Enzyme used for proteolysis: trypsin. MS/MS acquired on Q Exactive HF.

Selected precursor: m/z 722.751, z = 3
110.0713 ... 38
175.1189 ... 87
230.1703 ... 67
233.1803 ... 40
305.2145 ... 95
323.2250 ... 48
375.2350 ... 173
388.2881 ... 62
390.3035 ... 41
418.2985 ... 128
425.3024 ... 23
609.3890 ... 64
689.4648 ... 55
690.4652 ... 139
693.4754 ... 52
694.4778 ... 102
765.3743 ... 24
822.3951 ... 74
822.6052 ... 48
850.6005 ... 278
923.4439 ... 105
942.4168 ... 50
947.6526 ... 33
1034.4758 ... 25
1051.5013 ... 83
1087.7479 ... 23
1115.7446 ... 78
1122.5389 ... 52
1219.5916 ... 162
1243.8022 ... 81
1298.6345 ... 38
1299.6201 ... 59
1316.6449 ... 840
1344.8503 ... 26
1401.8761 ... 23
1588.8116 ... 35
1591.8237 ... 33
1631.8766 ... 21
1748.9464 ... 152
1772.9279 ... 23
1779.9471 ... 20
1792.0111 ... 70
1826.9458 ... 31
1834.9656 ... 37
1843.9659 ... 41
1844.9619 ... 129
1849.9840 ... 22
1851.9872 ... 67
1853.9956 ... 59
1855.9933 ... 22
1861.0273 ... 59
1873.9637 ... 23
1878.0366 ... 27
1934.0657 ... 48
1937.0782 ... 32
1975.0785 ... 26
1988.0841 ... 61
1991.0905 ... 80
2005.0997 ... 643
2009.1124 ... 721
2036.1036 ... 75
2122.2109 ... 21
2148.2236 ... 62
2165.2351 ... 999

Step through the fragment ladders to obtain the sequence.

The precursor at m/z 722.751, charge 3+, has a neutral mass of 2165.231 Da.

y series, C-terminal residue first, counted from water plus a proton (19.018):
y1 175.1189: +156.1011 = R
y3 375.2350: +200.1161 = a gap consistent with L/I + S, or T + V
y? 765.3743: +390.1393 = a stretch that the mass alone does not identify
y? 822.3951: +57.0208 = G
y? 923.4439: +101.0488 = T
y? 1051.5013: +128.0574 = Q
y? 1122.5389: +71.0376 = A
y? 1219.5916: +97.0527 = P
y? 1316.6449: +97.0533 = P
y? 1748.9464: +432.3015 = K(+304.21)
Whole peptide (MH+) minus the last y ion: 417.29 = L/I with the terminal +304.21

b series from the N-terminal end, starting value H+ (1.007):
b1 418.2985: +417.2912 = L/I with the terminal +304.21
b2 850.6005: +432.3020 = K(+304.21)
b3 947.6526: +97.0521 = P
b5 1115.7446: +168.0920 = a gap consistent with A + P
b6 1243.8022: +128.0576 = Q
b7 1344.8503: +101.0481 = T
b8 1401.8761: +57.0258 = G
b? 1792.0111: +390.1350 = a stretch that the mass alone does not identify
Last b ion to MH+ minus water: 356.22 = a stretch that the mass alone does not identify

Partial sequence: (tmtpro)-LK(tmtpro)PPAQTG[gap 390.1350][gap 200.1161]R. I and L are not distinguished.

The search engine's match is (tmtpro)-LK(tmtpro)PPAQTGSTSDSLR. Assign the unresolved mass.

390.1350 Da is STSD, whose residues add up to 390.139.
200.1161 Da is SL, whose residues add up to 200.116.
The peptide's calculated mass is 2165.230 Da.

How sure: 99%
Explained peaks: 175.1189 y1 | 305.2145 cleaved tag | 375.2350 y3 | 390.3035 a1 | 418.2985 b1 | 765.3743 y7 | 822.3951 y8 | 822.6052 a2 | 850.6005 b2 | 923.4439 y9 | 947.6526 b3 | 1034.4758 y10-NH3 | 1051.5013 y10 | 1087.7479 a5 | 1115.7446 b5 | 1122.5389 y11 | 1219.5916 y12 | 1243.8022 b6 | 1298.6345 y13-H2O | 1299.6201 y13-NH3 | 1316.6449 y13 | 1344.8503 b7 | 1401.8761 b8 | 1748.9464 y14 | 1792.0111 b12 | 1861.0273 b13-H2O